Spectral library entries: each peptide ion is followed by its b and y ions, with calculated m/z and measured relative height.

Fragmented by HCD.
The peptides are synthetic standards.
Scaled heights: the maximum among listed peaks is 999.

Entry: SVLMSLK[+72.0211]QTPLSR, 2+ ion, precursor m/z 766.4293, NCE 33
- 175.119 = 149 (y1)
- 187.108 = 488 (b2)
- 262.151 = 79 (y2)
- 300.192 = 475 (b3)
- 351.201 = 37 (y6^2+)
- 431.232 = 41 (b4)
- 451.259 = 38 (y7^2+)
- 472.288 = 519 (y4)
- 518.264 = 36 (b5)
- 573.336 = 301 (y5)
- 616.837 = 24 (y10^2+)
- 631.348 = 20 (b6)
- 701.394 = 493 (y6)
- 901.510 = 647 (y7)
- 1014.594 = 316 (y8)
- 1101.626 = 999 (y9)
- 1232.667 = 445 (y10)
- 1345.751 = 171 (y11)

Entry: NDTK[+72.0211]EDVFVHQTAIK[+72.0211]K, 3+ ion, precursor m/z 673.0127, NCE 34
- 147.113 = 357 (y1)
- 230.077 = 615 (b2)
- 266.124 = 169 (b4^2+)
- 331.125 = 153 (b3)
- 347.229 = 999 (y2)
- 449.261 = 473 (y7^2+)
- 460.313 = 204 (y3)
- 498.795 = 126 (y8^2+)
- 531.241 = 20 (b4)
- 531.350 = 174 (y4)
- 572.330 = 250 (y9^2+)
- 621.864 = 202 (y10^2+)
- 632.398 = 443 (y5)
- 679.377 = 309 (y11^2+)
- 743.899 = 459 (y12^2+)
- 760.456 = 424 (y6)
- 843.957 = 275 (y13^2+)
- 874.379 = 21 (b7)
- 894.481 = 133 (y14^2+)
- 897.515 = 964 (y7)
- 996.584 = 241 (y8)
- 1143.652 = 340 (y9)
- 1242.720 = 70 (y10)
- 1357.747 = 141 (y11)
- 1486.790 = 95 (y12)

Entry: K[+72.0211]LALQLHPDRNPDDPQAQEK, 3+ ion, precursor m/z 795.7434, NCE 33
- 147.113 = 83 (y1)
- 276.155 = 83 (y2)
- 314.207 = 302 (b2)
- 385.245 = 603 (b3)
- 404.214 = 76 (y3)
- 475.251 = 170 (y4)
- 498.329 = 83 (b4)
- 514.238 = 23 (y9^2+)
- 622.859 = 24 (b10^2+)
- 626.387 = 69 (b5)
- 649.310 = 81 (y11^2+)
- 679.881 = 34 (b11^2+)
- 700.362 = 999 (y6)
- 739.471 = 68 (b6)
- 755.350 = 445 (y13^2+)
- 785.920 = 45 (b13^2+)
- 815.389 = 180 (y7)
- 823.880 = 275 (y14^2+)
- 843.434 = 257 (b14^2+)
- 876.530 = 163 (b7)
- 880.422 = 173 (y15^2+)
- 944.451 = 95 (y16^2+)
- 955.990 = 39 (b16^2+)
- 991.508 = 40 (b17^2+)
- 1000.993 = 232 (y17^2+)
- 1027.469 = 85 (y9)
- 1036.511 = 516 (y18^2+)
- 1055.537 = 46 (b18^2+)
- 1088.610 = 23 (b9)
- 1093.053 = 122 (y19^2+)
- 1141.512 = 24 (y10)
- 1297.613 = 52 (y11)
- 1509.693 = 153 (y13)
- 1646.752 = 22 (y14)
- 1685.861 = 34 (b14)

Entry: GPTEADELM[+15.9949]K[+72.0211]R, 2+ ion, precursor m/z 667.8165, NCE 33
- 155.081 = 559 (b2)
- 175.119 = 234 (y1)
- 256.129 = 391 (b3)
- 375.235 = 152 (y2)
- 385.172 = 112 (b4)
- 440.216 = 39 (y6^2+)
- 456.209 = 45 (b5)
- 522.270 = 236 (y3)
- 571.236 = 34 (b6)
- 635.354 = 264 (y4)
- 639.306 = 94 (y10^2+)
- 764.397 = 397 (y5)
- 879.424 = 777 (y6)
- 950.461 = 999 (y7)
- 1079.504 = 554 (y8)
- 1180.551 = 530 (y9)

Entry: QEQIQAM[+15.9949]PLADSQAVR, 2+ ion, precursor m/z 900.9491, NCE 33
- 175.119 = 427 (y1)
- 258.108 = 131 (b2)
- 274.187 = 94 (y2)
- 386.167 = 230 (b3)
- 560.315 = 224 (y5)
- 675.342 = 97 (y6)
- 698.347 = 94 (b6)
- 746.379 = 153 (y7)
- 956.516 = 999 (y9)
- 1103.551 = 131 (y10)
- 1174.589 = 164 (y11)
- 1302.647 = 248 (y12)

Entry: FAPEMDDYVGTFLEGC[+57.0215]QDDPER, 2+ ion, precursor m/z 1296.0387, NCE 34
- 175.119 = 190 (y1)
- 219.113 = 30 (b2)
- 401.214 = 999 (y3)
- 445.208 = 32 (b4)
- 516.241 = 129 (y4)
- 631.268 = 27 (y5)
- 919.357 = 24 (y7)
- 976.379 = 137 (y8)
- 1105.422 = 75 (y9)
- 1218.505 = 93 (y10)
- 1365.574 = 52 (y11)
- 1466.622 = 49 (y12)
- 1523.643 = 250 (y13)
- 1622.712 = 122 (y14)
- 1785.775 = 37 (y15)

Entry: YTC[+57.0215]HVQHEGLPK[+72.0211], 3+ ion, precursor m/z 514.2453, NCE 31
- 110.071 = 999 (y1^2+)
- 215.139 = 91 (y3^2+)
- 265.118 = 296 (b2)
- 376.701 = 208 (y6^2+)
- 425.149 = 39 (b3)
- 490.264 = 169 (y8^2+)
- 556.733 = 43 (b9^2+)
- 558.793 = 470 (y9^2+)
- 615.335 = 321 (y5)
- 661.276 = 34 (b5)
- 661.801 = 43 (b11^2+)
- 752.394 = 362 (y6)
- 880.452 = 140 (y7)
- 979.521 = 208 (y8)
- 1116.580 = 56 (y9)

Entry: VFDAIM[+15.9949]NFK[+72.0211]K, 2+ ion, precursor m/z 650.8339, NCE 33
- 147.113 = 253 (y1)
- 247.144 = 403 (b2)
- 347.229 = 441 (y2)
- 362.171 = 618 (b3)
- 433.208 = 200 (b4)
- 494.297 = 278 (y3)
- 546.292 = 32 (b5)
- 608.340 = 356 (y4)
- 755.376 = 665 (y5)
- 807.371 = 559 (b7)
- 868.460 = 375 (y6)
- 939.497 = 403 (y7)
- 954.439 = 59 (b8)
- 1054.524 = 999 (y8)
- 1201.592 = 235 (y9)

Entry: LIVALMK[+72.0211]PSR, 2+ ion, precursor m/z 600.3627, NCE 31
- 175.119 = 403 (y1)
- 227.175 = 837 (b2)
- 326.244 = 175 (b3)
- 345.684 = 46 (y5^2+)
- 359.204 = 355 (y3)
- 397.281 = 140 (b4)
- 402.226 = 142 (y6^2+)
- 437.744 = 3 (y7^2+)
- 510.365 = 3 (b5)
- 559.320 = 234 (y4)
- 641.405 = 21 (b6)
- 690.360 = 544 (y5)
- 803.444 = 512 (y6)
- 841.522 = 17 (b7)
- 874.482 = 578 (y7)
- 973.550 = 999 (y8)
- 1086.634 = 9 (y9)

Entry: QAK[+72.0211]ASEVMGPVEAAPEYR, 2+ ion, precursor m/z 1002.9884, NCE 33
- 175.119 = 430 (y1)
- 338.182 = 435 (y2)
- 564.278 = 999 (y4)
- 635.315 = 260 (y5)
- 706.352 = 391 (y6)
- 835.394 = 375 (y7)
- 1031.516 = 271 (y9)
- 1088.537 = 748 (y10)
- 1441.699 = 169 (b14)

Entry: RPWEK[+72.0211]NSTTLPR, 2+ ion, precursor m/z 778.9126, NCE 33
- 175.119 = 724 (y1)
- 254.161 = 167 (b2)
- 272.172 = 533 (y2)
- 385.256 = 140 (y3)
- 440.240 = 56 (b3)
- 485.741 = 70 (b7^2+)
- 486.303 = 56 (y4)
- 536.265 = 35 (b8^2+)
- 569.283 = 423 (b4)
- 674.383 = 95 (y6)
- 700.862 = 228 (y11^2+)
- 769.399 = 84 (b5)
- 788.426 = 122 (y7)
- 883.442 = 89 (b6)
- 970.474 = 84 (b7)
- 988.542 = 383 (y8)
- 1071.522 = 96 (b8)
- 1117.585 = 192 (y9)
- 1172.569 = 407 (b9)
- 1285.654 = 640 (b10)
- 1303.664 = 314 (y10)
- 1382.706 = 92 (b11)
- 1400.717 = 999 (y11)